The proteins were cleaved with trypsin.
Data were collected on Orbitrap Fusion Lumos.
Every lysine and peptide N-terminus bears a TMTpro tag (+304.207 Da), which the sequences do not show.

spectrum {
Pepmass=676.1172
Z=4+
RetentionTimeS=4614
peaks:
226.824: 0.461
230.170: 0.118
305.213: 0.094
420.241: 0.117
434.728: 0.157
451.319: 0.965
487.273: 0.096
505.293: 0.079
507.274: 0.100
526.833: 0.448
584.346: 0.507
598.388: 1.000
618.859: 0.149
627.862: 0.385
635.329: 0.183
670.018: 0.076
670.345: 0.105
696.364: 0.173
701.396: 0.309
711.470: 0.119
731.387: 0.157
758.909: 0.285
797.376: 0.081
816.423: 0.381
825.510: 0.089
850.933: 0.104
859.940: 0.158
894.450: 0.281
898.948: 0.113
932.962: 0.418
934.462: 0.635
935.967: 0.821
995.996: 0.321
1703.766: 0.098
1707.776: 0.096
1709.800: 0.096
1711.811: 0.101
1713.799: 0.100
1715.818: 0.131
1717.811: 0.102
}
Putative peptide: DSLKDSFDDSSANLFK (99%)
Monoisotopic mass: 2700.4428 Da | Explained intensity: 57% | Bond coverage: 13 of 15 | Stretches of unproven order: L3-K4, S11-A12
Fragment annotation: 305.213 = intact tag, 420.241 = b(1)+, 451.319 = y(1)+, 507.274 = b(2)+, 526.833 = b(4)++, 584.346 = b(5)++, 598.388 = y(2)+, 618.859 = b(6)-H2O++, 627.862 = b(6)++, 701.396 = b(7)++, 711.470 = y(3)+, 758.909 = b(8)++, 816.423 = b(9)++, 825.510 = y(4)+, 850.933 = b(10)-H2O++, 859.940 = b(10)++, 894.450 = b(11)-H2O++, 995.996 = b(13)++